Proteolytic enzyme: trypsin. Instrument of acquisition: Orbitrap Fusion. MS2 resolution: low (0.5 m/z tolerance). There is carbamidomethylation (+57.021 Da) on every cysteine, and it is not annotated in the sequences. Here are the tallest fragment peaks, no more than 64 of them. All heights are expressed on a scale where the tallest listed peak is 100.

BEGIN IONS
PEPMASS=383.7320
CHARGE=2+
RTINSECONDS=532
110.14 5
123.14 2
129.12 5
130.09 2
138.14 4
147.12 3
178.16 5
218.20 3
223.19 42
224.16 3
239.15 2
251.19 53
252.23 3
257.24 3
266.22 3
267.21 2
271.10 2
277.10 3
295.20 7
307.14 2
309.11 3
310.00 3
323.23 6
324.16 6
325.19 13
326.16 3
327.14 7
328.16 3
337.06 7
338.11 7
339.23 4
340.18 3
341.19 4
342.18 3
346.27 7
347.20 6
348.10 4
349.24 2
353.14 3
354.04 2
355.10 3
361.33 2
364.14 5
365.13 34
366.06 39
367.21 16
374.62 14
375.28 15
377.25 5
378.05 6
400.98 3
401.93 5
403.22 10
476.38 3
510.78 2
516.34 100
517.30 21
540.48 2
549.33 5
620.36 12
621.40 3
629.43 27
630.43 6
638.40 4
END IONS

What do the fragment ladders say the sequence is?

The 2+ precursor ion, m/z 383.7320, has neutral mass 765.449 Da.

y ions: C-terminus first, starting mass water plus a proton (19.018):
y1 147.12: +128.10 = K/Q
y2 218.20: +71.08 = A
y4 403.22: +185.02 = tentatively A + N, or G + K/Q, order unknown
y5 516.34: +113.12 = L/I
y6 629.43: +113.09 = L/I
From the final y ion to the full peptide (MH+): 137.03 = H

Here is the b series, read from the N-terminus and starting from a proton (1.007):
b2 251.19: +250.18 = tentatively H + L/I, or S + Y, order unknown
b 549.33: +298.14 = an unresolved gap
b 620.36: +71.03 = A
Between the last b ion and the whole peptide (MH+ - H2O): 128.09 = K/Q

Sequence with mass gaps: HLL<gap 185.02>A(K/Q). Read L as L or I.

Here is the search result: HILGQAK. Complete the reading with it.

185.02 Da is GQ, whose residues add up to 185.080.
The whole peptide comes to 765.450 Da, against 765.449 measured.

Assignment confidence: confident
Assigned peaks: 516.34 = y5; 251.19 = b2; 223.19 = a2; 629.43 = y6; 517.30 = y5 isotope; 374.62 = prec-H2O^2+; 620.36 = b6; 403.22 = y4; 630.43 = y6 isotope; 129.12 = y1-H2O; 549.33 = b5; 218.20 = y2; 621.40 = b6 isotope; 147.12 = y1